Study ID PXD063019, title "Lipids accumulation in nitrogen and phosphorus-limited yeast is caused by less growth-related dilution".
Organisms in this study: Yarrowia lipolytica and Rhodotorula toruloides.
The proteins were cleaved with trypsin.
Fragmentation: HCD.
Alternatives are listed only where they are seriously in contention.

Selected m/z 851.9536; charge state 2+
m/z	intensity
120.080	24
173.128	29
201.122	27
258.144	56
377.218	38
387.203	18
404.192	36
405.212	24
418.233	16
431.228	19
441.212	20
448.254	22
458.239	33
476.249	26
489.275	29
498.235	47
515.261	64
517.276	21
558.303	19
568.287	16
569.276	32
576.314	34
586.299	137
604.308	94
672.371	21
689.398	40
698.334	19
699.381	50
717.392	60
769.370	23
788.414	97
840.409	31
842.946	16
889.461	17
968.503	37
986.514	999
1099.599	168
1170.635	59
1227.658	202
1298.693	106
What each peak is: immonium F = 120.080, a2 = 173.128, b2 = 201.122, b3 = 258.144, a4 = 377.218, b4-18 = 387.203, b4 = 405.212, y4 = 418.233, a5 = 448.254, b5-18 = 458.239, b5 = 476.249, b6-18 = 515.261, a7 = 576.314, b7-18 = 586.299, b7 = 604.308, a8 = 689.398, b8-18 = 699.381, b8 = 717.392, y8 = 788.414, p-18^2 = 842.946, y9 = 889.461, y10-18 = 968.503, y10 = 986.514, y11 = 1099.599, y12 = 1170.635, y13 = 1227.658, y14 = 1298.693
Candidate peptides:
1. SLGFAGAIPTPTTAEAAK	very strong
Modified residues: none | Calculated monoisotopic mass: 1701.8938 Da | Precursor mass error: -0.6 ppm | Share of listed intensity explained: 88% | Bonds covered: 10 of 17 | Source protein: BY PROTMAP: gi|472583394|gb|EMS21037.1| DASH complex, subunit Spc34 [Rhodosporidium toruloides NP11] gi|647401729|emb|CDR48084.1| RHTO0S16e00936g1_1 [Rhodosporidium toruloides] (FGENESH: predicted gene_2.289, A0A0K3C6G2) | Protein positions: 342-359 | Taxon: Rhodotorula toruloides | Order not shown by the fragments: S1-L2, P11-A14, E15-K18